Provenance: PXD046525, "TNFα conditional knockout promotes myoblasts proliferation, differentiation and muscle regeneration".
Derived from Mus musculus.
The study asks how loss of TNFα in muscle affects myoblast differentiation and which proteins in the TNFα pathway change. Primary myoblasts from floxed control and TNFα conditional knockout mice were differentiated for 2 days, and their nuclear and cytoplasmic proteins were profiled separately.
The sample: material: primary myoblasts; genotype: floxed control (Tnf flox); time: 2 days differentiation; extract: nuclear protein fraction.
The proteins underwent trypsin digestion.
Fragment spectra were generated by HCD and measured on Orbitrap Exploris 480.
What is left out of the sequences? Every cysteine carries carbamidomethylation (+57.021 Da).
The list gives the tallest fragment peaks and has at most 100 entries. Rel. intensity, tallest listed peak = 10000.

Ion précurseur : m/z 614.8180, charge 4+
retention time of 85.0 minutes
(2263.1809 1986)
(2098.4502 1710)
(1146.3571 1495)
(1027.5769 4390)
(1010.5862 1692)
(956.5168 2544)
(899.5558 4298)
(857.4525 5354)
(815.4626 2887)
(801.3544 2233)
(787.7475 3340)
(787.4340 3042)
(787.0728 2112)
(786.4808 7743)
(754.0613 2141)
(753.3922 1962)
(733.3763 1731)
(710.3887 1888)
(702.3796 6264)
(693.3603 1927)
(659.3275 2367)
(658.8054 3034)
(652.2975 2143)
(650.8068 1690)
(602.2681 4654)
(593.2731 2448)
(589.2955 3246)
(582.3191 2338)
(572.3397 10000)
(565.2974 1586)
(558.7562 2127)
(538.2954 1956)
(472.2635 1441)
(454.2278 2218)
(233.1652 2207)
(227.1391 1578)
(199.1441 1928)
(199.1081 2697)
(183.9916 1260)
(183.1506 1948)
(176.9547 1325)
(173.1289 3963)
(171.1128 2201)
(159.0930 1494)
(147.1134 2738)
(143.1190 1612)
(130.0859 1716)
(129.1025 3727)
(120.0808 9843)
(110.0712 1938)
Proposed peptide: PTETERCIESLIAVFQKYSGK
Posterior probability: 0.99
PTMs: only the fixed ones | Monoisotopic mass: 2455.2417 Da | Share of listed intensity explained: 43% | Backbone bonds with an ion: 12 of 20 | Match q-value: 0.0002 | Protein's organism: Mus musculus | Observed mass: 2455.243 Da
Annotation: 120.0808 (immonium F) | 129.1025 (y1-18) | 130.0859 (y1-17) | 147.1134 (y1) | 171.1128 (a2) | 199.1081 (b2) | 454.2278 (y4) | 558.7562 (b9^2+) | 565.2974 (y5-17) | 582.3191 (y5) | 593.2731 (b10-18^2+) | 602.2681 (b10^2+) | 658.8054 (b11^2+) | 693.3603 (y6-17) | 710.3887 (y6) | 753.3922 (y19^3+) | 787.0728 (y20^3+) | 857.4525 (y7) | 956.5168 (y8) | 1027.5769 (y9)
Likely interfering peptide: IFQEALIQITLPTVQK [z=3] - 572.3397 (y5) | 589.2955 (b5) | 702.3796 (b6) | 815.4626 (b7) | 899.5558 (y8)